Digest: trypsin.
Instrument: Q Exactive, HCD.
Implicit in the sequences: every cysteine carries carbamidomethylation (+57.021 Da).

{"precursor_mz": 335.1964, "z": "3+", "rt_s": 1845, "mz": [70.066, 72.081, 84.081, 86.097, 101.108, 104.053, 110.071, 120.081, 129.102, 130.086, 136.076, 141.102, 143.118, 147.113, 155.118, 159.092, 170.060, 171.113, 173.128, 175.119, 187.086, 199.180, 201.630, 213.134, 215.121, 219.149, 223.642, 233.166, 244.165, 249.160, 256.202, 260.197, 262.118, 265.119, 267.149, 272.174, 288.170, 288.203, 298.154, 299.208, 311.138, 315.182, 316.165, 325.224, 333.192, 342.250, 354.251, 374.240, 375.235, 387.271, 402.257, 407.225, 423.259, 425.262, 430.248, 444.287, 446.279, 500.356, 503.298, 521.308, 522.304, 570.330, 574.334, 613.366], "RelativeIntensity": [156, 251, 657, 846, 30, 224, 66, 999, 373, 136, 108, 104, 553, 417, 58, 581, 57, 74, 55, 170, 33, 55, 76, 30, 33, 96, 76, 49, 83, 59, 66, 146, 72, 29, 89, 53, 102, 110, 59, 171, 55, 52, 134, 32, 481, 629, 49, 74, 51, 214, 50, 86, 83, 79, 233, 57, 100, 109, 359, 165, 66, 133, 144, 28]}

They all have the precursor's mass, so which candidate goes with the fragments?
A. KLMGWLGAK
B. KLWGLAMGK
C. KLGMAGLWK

C. Tally of matched b and y ions: 3 for A, 1 for B and 8 for C.

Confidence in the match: 99%
Assignments:
y1	147.113
y2	333.192
y3	446.279
y3++	223.642
y4	503.298
y5	574.334
b3	299.208
b4	430.248
y1-H2O	129.102
y1-NH3	130.086
y2-H2O	315.182
y2-NH3	316.165
b3-H2O++	141.102
a1	101.108
imm K-NH3	84.081
imm L/I	86.097
imm M	104.053
imm W	159.092